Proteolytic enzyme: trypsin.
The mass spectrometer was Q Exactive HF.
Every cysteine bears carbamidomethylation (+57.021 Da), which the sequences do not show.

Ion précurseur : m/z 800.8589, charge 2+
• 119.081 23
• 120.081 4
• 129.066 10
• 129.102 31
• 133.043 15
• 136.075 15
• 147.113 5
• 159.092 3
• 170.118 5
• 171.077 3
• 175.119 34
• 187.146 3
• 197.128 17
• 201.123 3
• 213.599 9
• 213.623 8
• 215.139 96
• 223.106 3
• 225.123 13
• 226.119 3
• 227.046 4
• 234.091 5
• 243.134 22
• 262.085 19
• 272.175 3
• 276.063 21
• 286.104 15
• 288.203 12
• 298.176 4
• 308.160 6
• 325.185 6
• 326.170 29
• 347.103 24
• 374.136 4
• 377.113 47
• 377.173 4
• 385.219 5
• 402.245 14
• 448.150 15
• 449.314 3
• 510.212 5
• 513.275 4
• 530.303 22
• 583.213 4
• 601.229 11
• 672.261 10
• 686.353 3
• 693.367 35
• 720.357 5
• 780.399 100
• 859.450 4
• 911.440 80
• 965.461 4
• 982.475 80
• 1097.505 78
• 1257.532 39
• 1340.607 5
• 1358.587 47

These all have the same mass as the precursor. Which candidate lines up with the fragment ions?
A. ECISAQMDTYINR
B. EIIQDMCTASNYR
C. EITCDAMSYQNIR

Chosen: C (EITCDAMSYQNIR). Matched ions (b and y): 2 for A, 3 for B and 12 for C.

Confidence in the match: 99%
What each peak is: [(133.043, "immonium C(cam)"), (136.075, "immonium Y"), (175.119, "y1"), (215.139, "a2"), (225.123, "b2-H2O"), (234.091, "int TC-CO"), (243.134, "b2"), (262.085, "int TC"), (276.063, "int CD"), (288.203, "y2"), (326.170, "b3-H2O"), (347.103, "int CDA"), (377.113, "int TCD"), (385.219, "y3-NH3"), (402.245, "y3"), (448.150, "int TCDA"), (513.275, "y4-NH3"), (530.303, "y4"), (601.229, "b5-H2O"), (672.261, "b6-H2O"), (693.367, "y5"), (780.399, "y6"), (911.440, "y7"), (982.475, "y8"), (1097.505, "y9"), (1257.532, "y10"), (1358.587, "y11")]